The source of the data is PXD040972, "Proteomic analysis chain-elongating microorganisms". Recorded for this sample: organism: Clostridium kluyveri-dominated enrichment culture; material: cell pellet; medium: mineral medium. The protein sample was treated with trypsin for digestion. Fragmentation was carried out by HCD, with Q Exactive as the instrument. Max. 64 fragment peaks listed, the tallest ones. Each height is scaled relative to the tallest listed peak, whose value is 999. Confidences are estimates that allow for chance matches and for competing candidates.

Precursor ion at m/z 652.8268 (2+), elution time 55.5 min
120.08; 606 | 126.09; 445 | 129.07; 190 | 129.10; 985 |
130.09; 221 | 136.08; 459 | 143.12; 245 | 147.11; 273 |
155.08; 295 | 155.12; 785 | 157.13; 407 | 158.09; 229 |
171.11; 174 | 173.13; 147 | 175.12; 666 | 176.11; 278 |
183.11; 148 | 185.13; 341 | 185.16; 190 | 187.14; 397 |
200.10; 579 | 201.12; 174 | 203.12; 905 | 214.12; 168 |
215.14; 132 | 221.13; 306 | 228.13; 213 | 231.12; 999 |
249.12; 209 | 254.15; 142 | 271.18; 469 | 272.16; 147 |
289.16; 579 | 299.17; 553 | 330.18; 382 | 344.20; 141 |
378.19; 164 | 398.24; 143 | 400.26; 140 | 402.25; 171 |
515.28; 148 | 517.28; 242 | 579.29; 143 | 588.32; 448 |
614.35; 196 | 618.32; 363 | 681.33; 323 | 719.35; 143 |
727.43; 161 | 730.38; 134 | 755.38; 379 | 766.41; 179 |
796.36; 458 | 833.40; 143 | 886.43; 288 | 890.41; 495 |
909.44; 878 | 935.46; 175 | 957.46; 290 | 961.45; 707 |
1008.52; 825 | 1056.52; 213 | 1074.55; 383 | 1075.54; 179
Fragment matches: 175.12 is y1 | 289.16 is y3 | 517.28 is y5 | 618.32 is y6 | 755.38 is y7 | 378.19 is y7^2 | 886.43 is y8 | 957.46 is y9 | 1056.52 is y10 | 579.29 is y11^2 | 249.12 is b2 | 158.09 is y1-NH3 | 231.12 is b2-H2O | 330.18 is b3-H2O | 221.13 is a2 | 254.15 is int(TVA-H2O) | 272.16 is int(TVA) | 120.08 is Imm-F
Peptide call: FTVAMHTLDGGR
Confidence: secure, 99%
Modified residues: none | Monoisotopic mass: 1303.6343 Da | Precursor mass error: +3.6 ppm | Backbone bonds with an ion: 9 of 11 | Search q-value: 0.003 | Precursor neutral mass: 1303.639 Da